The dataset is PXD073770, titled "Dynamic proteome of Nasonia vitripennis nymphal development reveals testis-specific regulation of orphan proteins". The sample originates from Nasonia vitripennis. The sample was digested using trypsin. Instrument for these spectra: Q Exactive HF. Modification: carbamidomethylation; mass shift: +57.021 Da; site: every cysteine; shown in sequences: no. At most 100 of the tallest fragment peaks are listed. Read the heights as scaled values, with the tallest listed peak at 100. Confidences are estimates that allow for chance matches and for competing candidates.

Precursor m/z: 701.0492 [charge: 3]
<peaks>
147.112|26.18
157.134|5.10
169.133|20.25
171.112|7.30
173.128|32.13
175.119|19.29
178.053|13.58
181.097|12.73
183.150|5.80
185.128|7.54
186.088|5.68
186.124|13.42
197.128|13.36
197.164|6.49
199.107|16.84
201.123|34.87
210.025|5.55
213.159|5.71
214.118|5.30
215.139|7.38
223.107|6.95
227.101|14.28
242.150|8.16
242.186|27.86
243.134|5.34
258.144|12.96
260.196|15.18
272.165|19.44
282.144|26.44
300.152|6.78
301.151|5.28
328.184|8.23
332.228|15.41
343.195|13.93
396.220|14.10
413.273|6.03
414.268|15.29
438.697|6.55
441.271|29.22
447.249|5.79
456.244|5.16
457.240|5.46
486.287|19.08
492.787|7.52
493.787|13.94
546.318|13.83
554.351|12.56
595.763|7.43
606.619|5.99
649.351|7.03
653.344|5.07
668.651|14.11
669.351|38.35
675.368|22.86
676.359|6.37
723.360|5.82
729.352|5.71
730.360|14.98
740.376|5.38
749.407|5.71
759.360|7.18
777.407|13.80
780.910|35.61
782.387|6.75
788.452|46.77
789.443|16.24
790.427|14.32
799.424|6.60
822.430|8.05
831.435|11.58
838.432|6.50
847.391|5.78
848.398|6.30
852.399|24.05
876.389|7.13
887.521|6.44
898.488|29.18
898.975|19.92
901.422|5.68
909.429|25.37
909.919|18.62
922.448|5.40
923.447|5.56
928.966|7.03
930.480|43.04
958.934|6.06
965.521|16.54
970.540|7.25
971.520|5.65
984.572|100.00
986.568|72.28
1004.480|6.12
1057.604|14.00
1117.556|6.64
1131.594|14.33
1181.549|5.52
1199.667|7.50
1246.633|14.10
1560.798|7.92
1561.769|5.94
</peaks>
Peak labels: {"y1": 147.112, "y3": 332.228, "y4": 447.249, "y5": 546.318, "y6": 675.368, "y7": 788.452, "y8": 887.521, "y9": 984.572, "y9++": 492.787, "y10": 1131.594, "y14": 1560.798, "y14++": 780.910, "y15++": 831.435, "y17++": 930.480, "b2": 242.186, "b9": 970.540, "b10": 1117.556, "y15-H2O++": 822.430, "int PTT-H2O": 282.144, "int PTT": 300.152, "int DGK": 301.151, "int VLEV": 441.271, "int PVLEVD": 653.344}
Peptide: IKPTTPFGQM(ox)PVLEVDGKK, probability 99%
Molecular formula: C95H157N23O28S; Precursor error: -1.5 ppm; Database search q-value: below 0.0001; Species: Nasonia vitripennis; Observed mass: 2100.126 Da; Residues whose order the peaks leave open: I1-K2, P3-T4, P6-Q9, G17-K18